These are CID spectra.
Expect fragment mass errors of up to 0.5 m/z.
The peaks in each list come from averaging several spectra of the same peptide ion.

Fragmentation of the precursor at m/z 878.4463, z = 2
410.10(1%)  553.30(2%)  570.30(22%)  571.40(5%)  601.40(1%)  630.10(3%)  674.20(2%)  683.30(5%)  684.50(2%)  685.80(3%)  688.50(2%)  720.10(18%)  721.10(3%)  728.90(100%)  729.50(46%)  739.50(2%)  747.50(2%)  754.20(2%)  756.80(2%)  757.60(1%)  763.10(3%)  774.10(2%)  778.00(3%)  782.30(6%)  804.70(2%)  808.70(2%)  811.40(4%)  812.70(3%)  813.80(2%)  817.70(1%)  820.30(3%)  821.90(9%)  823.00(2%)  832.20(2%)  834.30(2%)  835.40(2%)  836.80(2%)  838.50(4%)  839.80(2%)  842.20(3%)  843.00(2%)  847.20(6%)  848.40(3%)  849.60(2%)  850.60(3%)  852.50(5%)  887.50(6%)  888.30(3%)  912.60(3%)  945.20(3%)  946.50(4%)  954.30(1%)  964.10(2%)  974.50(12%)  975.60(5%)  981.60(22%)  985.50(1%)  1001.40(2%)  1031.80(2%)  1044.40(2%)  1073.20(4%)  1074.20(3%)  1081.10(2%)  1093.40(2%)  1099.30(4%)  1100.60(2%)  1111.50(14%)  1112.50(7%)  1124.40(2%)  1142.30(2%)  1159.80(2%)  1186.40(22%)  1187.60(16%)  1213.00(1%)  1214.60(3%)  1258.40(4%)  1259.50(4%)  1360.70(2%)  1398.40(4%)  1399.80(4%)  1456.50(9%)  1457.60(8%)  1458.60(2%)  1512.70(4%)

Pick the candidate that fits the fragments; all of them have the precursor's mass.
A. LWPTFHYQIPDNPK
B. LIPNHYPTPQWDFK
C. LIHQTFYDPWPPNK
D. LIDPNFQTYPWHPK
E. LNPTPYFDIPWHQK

A. Series b and y, matched ions: 17 for A, 4 for B, 2 for C, 4 for D and 2 for E.

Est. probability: 99%
Assigned peaks:
728.90,y12^2
1186.40,b9
570.30,y5
720.10,y12-H2O^2
1187.60,b9 M+1
1111.50,y9
974.50,y8
1456.50,y12
821.90,y13^2
1457.60,y12 M+1
1112.50,y9 M+1
782.30,b6
975.60,y8 M+1
571.40,y5 M+1
683.30,y6
811.40,y7
1512.70,b12
945.20,b7
553.30,y5-NH3
1093.40,y9-H2O